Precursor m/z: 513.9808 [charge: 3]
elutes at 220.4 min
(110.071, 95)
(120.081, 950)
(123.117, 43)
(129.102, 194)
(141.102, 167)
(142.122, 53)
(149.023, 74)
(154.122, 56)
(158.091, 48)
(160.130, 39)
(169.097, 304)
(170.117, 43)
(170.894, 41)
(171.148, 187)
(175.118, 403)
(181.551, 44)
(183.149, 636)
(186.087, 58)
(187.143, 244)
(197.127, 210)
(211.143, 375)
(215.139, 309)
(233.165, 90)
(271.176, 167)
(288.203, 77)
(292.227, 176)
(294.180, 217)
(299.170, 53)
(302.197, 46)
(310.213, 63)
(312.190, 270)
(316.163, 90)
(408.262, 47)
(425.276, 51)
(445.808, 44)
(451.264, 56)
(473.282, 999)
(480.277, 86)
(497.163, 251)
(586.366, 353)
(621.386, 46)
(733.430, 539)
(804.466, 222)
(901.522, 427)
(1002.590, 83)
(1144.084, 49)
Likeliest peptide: ITIPITPAFLGQLR (prob. 0.99)
Formula: C73H122N18O18
Monoisotopic mass: 1538.9184 Da
Mass error: +1.4 ppm
Bonds covered: 9 of 13
Observed mass: 1538.921 Da
Order not shown by the fragments: I1-T2, I3-P4, I5-T6, G11-Q12
Explained peaks:
(110.071, 95) "unassigned"
(120.081, 950) "imm. F"
(123.117, 43) "unassigned"
(129.102, 194) "unassigned"
(141.102, 167) "int. PA-CO"
(142.122, 53) "unassigned"
(149.023, 74) "unassigned"
(154.122, 56) "unassigned"
(158.091, 48) "y1-NH3"
(160.130, 39) "unassigned"
(169.097, 304) "int. PA"
(170.117, 43) "unassigned"
(170.894, 41) "unassigned"
(171.148, 187) "unassigned"
(175.118, 403) "y1"
(181.551, 44) "unassigned"
(183.149, 636) "int. IP-CO"
(186.087, 58) "int. GQ"
(187.143, 244) "a2"
(197.127, 210) "b2-H2O"
(211.143, 375) "int. IP"
(215.139, 309) "b2"
(233.165, 90) "unassigned"
(271.176, 167) "y2-NH3"
(288.203, 77) "y2"
(292.227, 176) "unassigned"
(294.180, 217) "int. TIP-H2O"
(299.170, 53) "int. LGQ"
(302.197, 46) "unassigned"
(310.213, 63) "b3-H2O"
(312.190, 270) "int. TIP"
(316.163, 90) "int. PAF"
(408.262, 47) "unassigned"
(425.276, 51) "b4"
(445.808, 44) "unassigned"
(451.264, 56) "y8 2+"
(473.282, 999) "y4"
(480.277, 86) "int. PITPA"
(497.163, 251) "unassigned"
(586.366, 353) "y5"
(621.386, 46) "b6-H2O"
(733.430, 539) "y6"
(804.466, 222) "y7"
(901.522, 427) "y8"
(1002.590, 83) "unassigned"
(1144.084, 49) "unassigned"

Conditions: Sample species: Homo sapiens. Recorded for this sample: material: fibroblast cells; treatment: interleukin 1-beta; extract: nuclear protein fraction; method: data-dependent LC-MS/MS, Q Exactive, label-free. The peptides result from digestion with trypsin. The peptide ions were fragmented by HCD.